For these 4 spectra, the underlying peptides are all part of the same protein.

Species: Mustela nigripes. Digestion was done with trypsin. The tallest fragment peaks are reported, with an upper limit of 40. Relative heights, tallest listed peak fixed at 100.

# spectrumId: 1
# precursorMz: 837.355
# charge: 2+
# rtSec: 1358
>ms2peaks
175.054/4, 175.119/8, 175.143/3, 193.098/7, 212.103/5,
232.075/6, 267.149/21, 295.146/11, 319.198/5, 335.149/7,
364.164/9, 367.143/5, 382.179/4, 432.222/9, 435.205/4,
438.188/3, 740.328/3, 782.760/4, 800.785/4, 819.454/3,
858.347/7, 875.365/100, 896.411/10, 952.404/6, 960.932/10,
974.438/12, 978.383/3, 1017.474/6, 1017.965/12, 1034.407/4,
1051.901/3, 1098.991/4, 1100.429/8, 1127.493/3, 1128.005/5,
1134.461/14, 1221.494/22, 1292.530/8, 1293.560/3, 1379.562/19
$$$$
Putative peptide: FFSASC(cam)VPC(cam)ADEQR 99%
Marked peaks:
ion	m/z
y1 +R	175.119
y3 +EQ	432.222
y7	875.365
y7++	438.188
y8 +V	974.438
y9 +C(cam)	1134.461
y10 +S	1221.494
y11 +A	1292.530
y12 +S	1379.562
b2 +FF	295.146
b3 +S	382.179
b8	896.411
y7-NH3	858.347
b3-H2O	364.164
b4-H2O	435.205
a2	267.149
int(C(cam)A)	232.075

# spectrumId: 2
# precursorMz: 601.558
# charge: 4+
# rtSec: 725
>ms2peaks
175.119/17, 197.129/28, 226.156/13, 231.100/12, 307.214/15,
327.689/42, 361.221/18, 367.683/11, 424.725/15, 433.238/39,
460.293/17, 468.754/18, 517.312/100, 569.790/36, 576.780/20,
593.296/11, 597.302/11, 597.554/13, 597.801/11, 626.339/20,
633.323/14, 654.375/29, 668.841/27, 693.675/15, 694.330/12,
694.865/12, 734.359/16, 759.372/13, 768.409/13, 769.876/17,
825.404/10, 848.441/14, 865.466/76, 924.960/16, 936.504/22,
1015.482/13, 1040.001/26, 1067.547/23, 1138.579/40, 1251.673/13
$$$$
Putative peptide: KPVTEAQTC(cam)HLAMAPNHGVVSR 99%
Marked peaks:
ion	m/z
y1 +R	175.119
y3 +VS	361.221
y4 +V	460.293
y5 +G	517.312
y6 +H	654.375
y6++	327.689
y7 +N	768.409
y8 +P	865.466
y8++	433.238
y9 +A	936.504
y9++	468.754
y10 +M	1067.547
y11 +A	1138.579
y11++	569.790
y12 +L	1251.673
y13++ +H	694.865
y15++ +TC(cam)	825.404
y16+++ +Q	593.296
y17++ +A	924.960
y19++ +TE	1040.001
y19+++	693.675
b2 +KP	226.156
b9	1015.482
b10++ +H	576.780
b11++ +L	633.323
b12++ +A	668.841
b13++ +M	734.359
b14++ +A	769.876
y8-NH3	848.441
y8-NH3++	424.725
b3-H2O	307.214
p-NH3++++	597.302
int(PV)	197.129
int(TE)	231.100
p-NH3++++ isotope	597.554
p-NH3++++ 2nd isotope	597.801

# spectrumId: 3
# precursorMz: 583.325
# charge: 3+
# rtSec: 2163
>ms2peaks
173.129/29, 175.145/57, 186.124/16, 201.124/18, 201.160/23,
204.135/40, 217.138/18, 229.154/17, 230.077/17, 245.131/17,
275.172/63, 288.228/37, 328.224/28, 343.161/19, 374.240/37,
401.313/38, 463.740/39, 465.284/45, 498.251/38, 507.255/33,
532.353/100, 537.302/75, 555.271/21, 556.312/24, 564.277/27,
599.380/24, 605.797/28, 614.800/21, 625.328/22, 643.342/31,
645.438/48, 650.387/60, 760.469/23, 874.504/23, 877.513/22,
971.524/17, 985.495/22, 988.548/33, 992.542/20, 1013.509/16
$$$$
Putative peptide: GKADALSLDGGLIYVAGK 99%
Marked peaks:
ion	m/z
y2 +GK	204.135
y3 +A	275.172
y4 +V	374.240
y5 +Y	537.302
y6 +I	650.387
y9 +GGL	877.513
y10 +D	992.542
b2 +GK	186.124
b6	556.312
b7 +S	643.342
b11	985.495
b7-H2O	625.328
int(DGG)	230.077
int(LDGG)	343.161

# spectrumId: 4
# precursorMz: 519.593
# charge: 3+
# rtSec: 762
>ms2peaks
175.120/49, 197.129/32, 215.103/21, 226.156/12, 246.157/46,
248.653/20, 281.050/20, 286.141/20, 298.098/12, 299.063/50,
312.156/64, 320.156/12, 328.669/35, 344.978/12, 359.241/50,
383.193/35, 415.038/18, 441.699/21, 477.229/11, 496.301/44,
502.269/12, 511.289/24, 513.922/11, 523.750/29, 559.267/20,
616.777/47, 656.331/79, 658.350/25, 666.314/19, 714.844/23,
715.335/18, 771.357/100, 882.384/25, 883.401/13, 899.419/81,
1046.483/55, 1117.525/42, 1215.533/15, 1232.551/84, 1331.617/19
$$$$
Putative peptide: KPVDAFQDC(cam)HLAR 99%
Marked peaks:
ion	m/z
y1 +R	175.120
y2 +A	246.157
y3 +L	359.241
y4 +H	496.301
y4++	248.653
y5 +C(cam)	656.331
y5++	328.669
y6 +D	771.357
y7 +Q	899.419
y8 +F	1046.483
y8++	523.750
y9 +A	1117.525
y9++	559.267
y10 +D	1232.551
y10++	616.777
y11 +V	1331.617
y11++	666.314
y12++ +P	714.844
b2 +KP	226.156
b5 +VDA	511.289
y5-NH3++	320.156
y7-NH3	882.384
y7-NH3++	441.699
y10-NH3	1215.533
p-NH3+++	513.922
int(PV)	197.129
int(VD)	215.103
int(VDA)	286.141
int(C(cam)H)	298.098
int(PVD)	312.156
int(PVDA)	383.193

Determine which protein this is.
Lactotransferrin (LTF, M3YUR9, Mustela putorius).

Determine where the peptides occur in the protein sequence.
FFSASCVPCADEQR (173-186), KPVDAFQDCHLAR (258-270), GKADALSLDGGLIYVAGK (409-426), KPVTEAQTCHLAMAPNHGVVSR (601-622).

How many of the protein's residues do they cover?
Coverage by residue: 67 of 711 (9%).